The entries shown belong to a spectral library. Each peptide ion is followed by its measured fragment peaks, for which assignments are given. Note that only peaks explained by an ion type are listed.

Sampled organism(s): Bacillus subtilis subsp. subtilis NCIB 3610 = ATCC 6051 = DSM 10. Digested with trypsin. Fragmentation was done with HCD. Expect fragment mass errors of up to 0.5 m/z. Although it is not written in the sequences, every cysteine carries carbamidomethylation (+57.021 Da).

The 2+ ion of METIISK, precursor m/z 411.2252
233.2 81 [a(2)]
234.2 89 [y(2)]
243.0 3 [b(2)-H2O]
261.1 38 [b(2)]
329.2 13 [y(3)-H2O]
344.1 28 [b(3)-H2O]
347.2 63 [y(3)]
362.1 16 [b(3)]
457.1 17 [b(4)-H2O]
458.1 3 [b(4)-H2O+i]
460.2 18 [y(4)]
543.3 5 [y(5)-H2O]
561.3 100 [y(5)]
562.3 15 [y(5)+i]
690.3 81 [y(6)]
691.3 14 [y(6)+i]
Reliability: firm, 99%

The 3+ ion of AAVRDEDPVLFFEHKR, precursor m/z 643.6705
303.2 7 [y(2)]
358.8 13 [y(5)²⁺]
379.2 10 [b(7)²⁺]
398.1 9 [b(4)]
427.8 21 [b(8)²⁺]
432.1 6 [y(6)²⁺]
440.2 24 [y(3)]
441.1 6 [y(3)+i]
488.8 7 [y(7)²⁺]
513.2 6 [b(5)]
569.2 23 [y(4)]
570.1 6 [y(4)+i]
587.0 8 [y(9)²⁺]
625.2 11 [b(6)-NH3]
699.3 5 [y(5)-NH3]
716.3 47 [y(5)]
717.3 7 [y(5)+i]
757.3 100 [b(7)]
758.2 26 [b(7)+i]
854.4 15 [b(8)]
863.3 57 [y(6)]
864.3 17 [y(6)+i]
953.4 34 [b(9)]
954.4 9 [b(9)+i]
976.5 38 [y(7)]
977.4 10 [y(7)+i]
1066.4 18 [b(10)]
1067.4 6 [b(10)+i]
Reliability: firm, 99%

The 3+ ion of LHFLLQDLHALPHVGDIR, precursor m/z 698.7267
223.1 24 [a(2)]
233.1 7 [b(2)-H2O]
251.2 98 [b(2)]
270.2 6 [y(2)-H2O]
288.2 100 [y(2)]
380.2 6 [b(3)-H2O]
397.3 9 [y(7)²⁺ or b(10)³⁺]
398.2 40 [b(3)]
399.2 15 [b(3)+i]
460.2 7 [y(4)]
511.3 11 [b(4)]
558.0 10 [y(10)²⁺]
559.5 26 [b(9)²⁺ or y(5)]
595.1 21 [b(10)²⁺]
614.3 6 [y(11)²⁺]
624.3 6 [b(5)]
678.3 5 [y(6)-H2O]
696.3 7 [y(6)]
867.3 13 [b(7)]
906.4 16 [y(8)]
962.5 6 [b(8)-H2O]
977.5 17 [y(9)]
980.4 6 [b(8)]
1114.5 8 [y(10)]
Reliability: firm, 99%

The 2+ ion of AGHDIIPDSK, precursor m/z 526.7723
216.1 13 [y(2)-H2O]
234.2 100 [y(2)]
238.1 5 [a(3)]
248.1 12 [b(3)-H2O]
266.1 28 [b(3)]
349.2 7 [y(3)]
363.0 7 [b(4)-H2O]
381.1 40 [b(4)]
382.1 8 [b(4)+i]
446.1 66 [y(4)]
447.2 12 [y(4)+i]
462.9 40 [y(8)²⁺]
466.1 19 [a(5)]
491.3 13 [y(9)²⁺]
494.2 51 [b(5)]
495.2 8 [b(5)+i]
559.2 13 [y(5)]
589.3 5 [b(6)-H2O]
607.2 39 [b(6)]
608.2 10 [b(6)+i]
672.3 9 [y(6)]
787.3 21 [y(7)]
788.4 9 [y(7)+i]
801.4 22 [b(8)-H2O]
802.4 7 [b(8)-H2O+i]
819.3 8 [b(8)]
Reliability: firm, 99%

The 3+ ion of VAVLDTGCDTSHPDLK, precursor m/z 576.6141
242.2 12 [a(3) or y(2)-H2O]
260.3 94 [y(2)]
270.2 44 [b(3)]
375.2 10 [y(3)]
399.2 5 [y(7)²⁺]
454.3 7 [y(4)-H2O]
472.3 100 [y(4)]
473.3 20 [y(4)+i]
536.9 12 [y(9)²⁺]
565.4 29 [y(10)²⁺]
591.3 10 [y(5)-H2O]
607.0 12 [y(11)-H2O²⁺]
609.3 14 [y(5)]
616.0 55 [y(11)²⁺]
664.4 19 [y(12)-H2O²⁺]
673.5 62 [y(12)²⁺]
696.3 16 [y(6)]
697.4 5 [y(6)+i]
730.0 53 [y(13)²⁺]
779.5 22 [y(14)²⁺]
797.3 24 [y(7)]
815.0 13 [y(15)²⁺]
912.5 33 [y(8)]
913.6 9 [y(8)+i]
1072.5 15 [y(9)]
1073.5 7 [y(9)+i]
1129.5 34 [y(10)]
1130.6 18 [y(10)+i]
Reliability: firm, 99%

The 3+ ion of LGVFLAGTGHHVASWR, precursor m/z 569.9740
242.1 28 [a(3)]
270.2 28 [b(3)]
421.1 33 [b(13)³⁺]
519.2 28 [y(4)]
589.8 100 [y(11)²⁺]
618.2 21 [y(5)]
646.4 60 [y(12)²⁺]
720.3 21 [y(13)²⁺]
755.3 28 [y(6)]
Reliability: firm, 99%